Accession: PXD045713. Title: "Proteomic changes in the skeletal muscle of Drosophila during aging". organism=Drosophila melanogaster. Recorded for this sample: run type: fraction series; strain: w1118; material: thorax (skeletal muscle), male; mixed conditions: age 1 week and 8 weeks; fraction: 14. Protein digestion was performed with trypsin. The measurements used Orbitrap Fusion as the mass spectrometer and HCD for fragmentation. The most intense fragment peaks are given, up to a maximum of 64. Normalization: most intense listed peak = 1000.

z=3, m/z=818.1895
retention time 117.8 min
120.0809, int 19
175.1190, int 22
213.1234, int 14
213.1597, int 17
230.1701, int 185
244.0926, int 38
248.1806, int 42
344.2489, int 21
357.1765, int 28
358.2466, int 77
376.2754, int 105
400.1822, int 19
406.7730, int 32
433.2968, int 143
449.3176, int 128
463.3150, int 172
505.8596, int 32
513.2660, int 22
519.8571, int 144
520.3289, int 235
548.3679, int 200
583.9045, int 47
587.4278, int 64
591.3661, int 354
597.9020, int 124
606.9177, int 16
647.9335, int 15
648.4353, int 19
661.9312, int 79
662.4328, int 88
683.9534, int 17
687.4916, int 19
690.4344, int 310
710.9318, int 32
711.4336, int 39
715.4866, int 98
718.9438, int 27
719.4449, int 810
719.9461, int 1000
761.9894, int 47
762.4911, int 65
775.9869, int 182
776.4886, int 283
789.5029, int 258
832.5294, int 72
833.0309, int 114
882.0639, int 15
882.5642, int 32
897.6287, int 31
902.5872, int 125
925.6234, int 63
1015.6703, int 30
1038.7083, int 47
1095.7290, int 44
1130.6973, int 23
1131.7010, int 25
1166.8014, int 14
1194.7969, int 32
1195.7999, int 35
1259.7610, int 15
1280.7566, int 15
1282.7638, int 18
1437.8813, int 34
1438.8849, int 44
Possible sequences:
1) [TMT6plex]-K[TMT6plex]QPIIGVQDIIVVASGK[TMT6plex] [firm, 99%]
Mods: a TMT 6/10/11-plex tag on the N-terminus, a TMT 6/10/11-plex tag on K1 and a TMT 6/10/11-plex tag on K17; Chemical formula: C104[13C]12H201N24[15N]3O29; Bond coverage: 16 of 16; Measured neutral mass: 2451.547 Da
Peak labels: int(IV) 213.1597, cleaved tag 230.1701, int(QD) 244.0926, int(QDI) 357.1765, b_2++ 358.2466, y_1 376.2754, int(GVQD) 400.1822, b_3++ 406.7730, y_2 433.2968, b_4++ 463.3150, b_5++ 519.8571, y_3 520.3289, b_6++ 548.3679, b_1 587.4278, y_4 591.3661, b_7++ 597.9020, b_8++ 661.9312, b_8++ 13C 662.4328, a_2 687.4916, y_5 690.4344, b_9-NH3++ 710.9318, b_9-NH3++ 13C 711.4336, b_2 715.4866, b_9++ 719.4449, b_9++ 13C 719.9461, b_10++ 775.9869, b_10++ 13C 776.4886, y_6 789.5029, b_11++ 832.5294, b_11++ 13C 833.0309, b_12++ 882.0639, a_4 897.6287, y_7 902.5872, b_4 925.6234, y_8 1015.6703, b_5 1038.7083, b_6 1095.7290, y_9 1130.6973, y_9 13C 1131.7010, a_7 1166.8014, b_7 1194.7969, b_7 13C 1195.7999, b_9 1437.8813, b_9 13C 1438.8849